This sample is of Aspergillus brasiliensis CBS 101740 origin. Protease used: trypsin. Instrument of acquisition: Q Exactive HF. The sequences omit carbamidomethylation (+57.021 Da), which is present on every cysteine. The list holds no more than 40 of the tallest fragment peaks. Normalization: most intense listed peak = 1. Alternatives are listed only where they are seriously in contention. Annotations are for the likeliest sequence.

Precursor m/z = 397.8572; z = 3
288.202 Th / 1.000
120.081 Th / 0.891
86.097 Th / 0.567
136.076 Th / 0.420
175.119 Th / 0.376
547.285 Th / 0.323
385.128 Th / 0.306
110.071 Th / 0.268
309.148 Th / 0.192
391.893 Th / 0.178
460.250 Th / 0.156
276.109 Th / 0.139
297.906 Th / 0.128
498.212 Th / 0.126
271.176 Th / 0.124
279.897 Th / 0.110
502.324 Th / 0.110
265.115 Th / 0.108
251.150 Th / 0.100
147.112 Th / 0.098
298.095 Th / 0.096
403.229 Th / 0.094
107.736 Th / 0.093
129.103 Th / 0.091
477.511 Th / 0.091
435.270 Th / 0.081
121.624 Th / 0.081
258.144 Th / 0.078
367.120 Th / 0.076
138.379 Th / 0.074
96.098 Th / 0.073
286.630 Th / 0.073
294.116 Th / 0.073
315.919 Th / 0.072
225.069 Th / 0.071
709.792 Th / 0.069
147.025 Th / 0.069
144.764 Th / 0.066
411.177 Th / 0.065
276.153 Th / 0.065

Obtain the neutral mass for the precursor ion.
1190.550 Da, calculated as (m/z − 1.00728) × 3.

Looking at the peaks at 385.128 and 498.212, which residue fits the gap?
The spacing comes out at 113.084. That corresponds to leucine or isoleucine (L/I), residue mass 113.084.

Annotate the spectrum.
{"175.119": "y1", "288.202": "y2", "403.229": "y3", "460.250": "y4", "547.285": "y5", "385.128": "b3", "498.212": "b4", "271.176": "y2-NH3", "367.120": "b3-H2O", "251.150": "HL internal", "298.095": "CH internal", "411.177": "CHL internal", "86.097": "imm. L/I", "110.071": "imm. H", "120.081": "imm. F"}

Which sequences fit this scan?
SCHLFSGDLR
Reliability: near certain, 99%

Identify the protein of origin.
Oxidoreductase (ASPBRDRAFT_176417, A0A1L9UMG6), residues 107 to 116.

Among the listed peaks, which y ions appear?
y1, y2, y3, y4 and y5.

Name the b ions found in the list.
b3 and b4.